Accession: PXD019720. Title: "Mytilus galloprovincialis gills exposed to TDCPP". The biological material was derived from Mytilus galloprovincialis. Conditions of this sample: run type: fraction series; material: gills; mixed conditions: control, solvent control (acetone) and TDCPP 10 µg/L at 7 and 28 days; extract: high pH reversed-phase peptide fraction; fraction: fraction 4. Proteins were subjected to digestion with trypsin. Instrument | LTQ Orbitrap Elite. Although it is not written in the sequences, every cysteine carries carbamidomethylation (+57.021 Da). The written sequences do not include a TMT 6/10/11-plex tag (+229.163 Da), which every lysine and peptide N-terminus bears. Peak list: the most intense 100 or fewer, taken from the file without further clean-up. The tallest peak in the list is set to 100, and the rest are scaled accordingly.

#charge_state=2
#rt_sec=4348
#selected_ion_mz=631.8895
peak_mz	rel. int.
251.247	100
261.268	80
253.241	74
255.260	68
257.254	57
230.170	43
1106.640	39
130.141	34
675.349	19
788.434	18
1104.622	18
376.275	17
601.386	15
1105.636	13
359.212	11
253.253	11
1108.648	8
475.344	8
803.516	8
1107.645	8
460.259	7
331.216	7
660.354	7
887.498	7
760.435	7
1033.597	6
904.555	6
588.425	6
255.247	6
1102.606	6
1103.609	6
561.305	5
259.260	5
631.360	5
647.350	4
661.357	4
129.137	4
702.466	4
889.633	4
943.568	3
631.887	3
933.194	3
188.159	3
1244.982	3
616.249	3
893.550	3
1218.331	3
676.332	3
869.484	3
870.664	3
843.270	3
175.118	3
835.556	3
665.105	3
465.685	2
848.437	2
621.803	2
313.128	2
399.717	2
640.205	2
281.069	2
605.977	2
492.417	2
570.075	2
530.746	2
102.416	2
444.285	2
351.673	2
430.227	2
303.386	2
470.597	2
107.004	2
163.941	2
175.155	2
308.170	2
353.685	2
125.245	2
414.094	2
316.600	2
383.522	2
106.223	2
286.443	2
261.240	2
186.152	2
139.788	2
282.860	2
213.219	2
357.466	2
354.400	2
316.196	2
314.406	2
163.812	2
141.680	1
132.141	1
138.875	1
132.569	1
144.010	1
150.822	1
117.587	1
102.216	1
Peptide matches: {"ETTNIVK": 0.99}
Modified residues: only the fixed ones
Calculated mass: 1261.7647 Da
Precursor mass error: -0.2 ppm
Matched intensity: 25%
Cleavages seen: 6 of 6
Source protein: Uncharacterized protein (MGAL_10B005399, A0A8B6FD06)
Protein's organism: Mytilus galloprovincialis
Neutral mass: 1261.764 Da
Residues the ladder does not order: none
Peak identities:
| m/z | ion |
|---|---|
| 129.14 | reporter ion |
| 130.14 | reporter ion |
| 230.17 | tag ion |
| 331.22 | a(1)+ |
| 359.21 | b(1)+ |
| 376.28 | y(1)+ |
| 460.26 | b(2)+ |
| 475.34 | y(2)+ |
| 561.31 | b(3)+ |
| 588.43 | y(3)+ |
| 631.89 | parent++ |
| 647.35 | a(4)+ |
| 675.35 | b(4)+ |
| 702.47 | y(4)+ |
| 760.44 | a(5)+ |
| 788.43 | b(5)+ |
| 803.52 | y(5)+ |
| 869.48 | b(6)-H2O+ |
| 887.50 | b(6)+ |
| 904.56 | y(6)+ |